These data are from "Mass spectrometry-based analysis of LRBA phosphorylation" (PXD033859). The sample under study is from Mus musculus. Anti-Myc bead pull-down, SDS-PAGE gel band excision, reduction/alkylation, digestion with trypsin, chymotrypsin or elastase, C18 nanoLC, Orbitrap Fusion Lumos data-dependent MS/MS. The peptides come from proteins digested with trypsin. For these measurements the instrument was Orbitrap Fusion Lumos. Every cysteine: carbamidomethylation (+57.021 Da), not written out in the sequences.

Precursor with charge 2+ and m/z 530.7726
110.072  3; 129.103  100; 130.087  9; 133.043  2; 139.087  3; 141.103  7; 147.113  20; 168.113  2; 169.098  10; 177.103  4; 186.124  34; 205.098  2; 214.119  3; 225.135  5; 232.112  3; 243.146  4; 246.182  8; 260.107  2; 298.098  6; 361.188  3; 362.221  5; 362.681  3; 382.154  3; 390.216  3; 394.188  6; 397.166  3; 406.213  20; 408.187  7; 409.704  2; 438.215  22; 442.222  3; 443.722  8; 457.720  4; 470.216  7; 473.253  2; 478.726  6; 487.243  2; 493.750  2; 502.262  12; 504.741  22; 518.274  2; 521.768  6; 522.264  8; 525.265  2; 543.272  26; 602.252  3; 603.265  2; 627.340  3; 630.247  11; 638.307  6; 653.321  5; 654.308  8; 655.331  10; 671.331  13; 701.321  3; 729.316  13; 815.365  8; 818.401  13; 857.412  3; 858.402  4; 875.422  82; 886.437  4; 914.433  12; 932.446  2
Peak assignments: imm H = 110.072; y(1)-H2O = 129.103; y(1)-NH3 = 130.087; imm C(cam) = 133.043; y(1) = 147.113; b(2)-H2O = 168.113; b(2)-NH3 = 169.098; GF-CO internal = 177.103; b(2) = 186.124; GF internal = 205.098; b(3)-H2O = 225.135; CV-CO internal = 232.112; b(3) = 243.146; y(2) = 246.182; CV internal = 260.107; HC internal = 298.098; a(4) = 362.221; b(4) = 390.216; HCV internal = 397.166; y(3) = 406.213; b(7)++ = 408.187; y(6)++ = 409.704; y(7)++ = 438.215; b(8)++ = 457.720; GFQH internal = 470.216; y(8)-NH3++ = 493.750; y(8)++ = 502.262; b(5) = 518.274; precursor-H2O++ = 521.768; precursor-NH3++ = 522.264; y(4)-H2O = 525.265; y(4) = 543.272; a(6) = 627.340; b(6)-NH3 = 638.307; y(5)-NH3 = 654.308; b(6) = 655.331; y(5) = 671.331; b(7) = 815.365; y(6) = 818.401; y(7)-NH3 = 858.402; y(7) = 875.422; a(8) = 886.437; b(8) = 914.433
Rank 1: GKGFQHCVK 99%
PTMs: only the fixed ones; Mass error: +2.1 ppm; Cleavages seen: 8 of 8; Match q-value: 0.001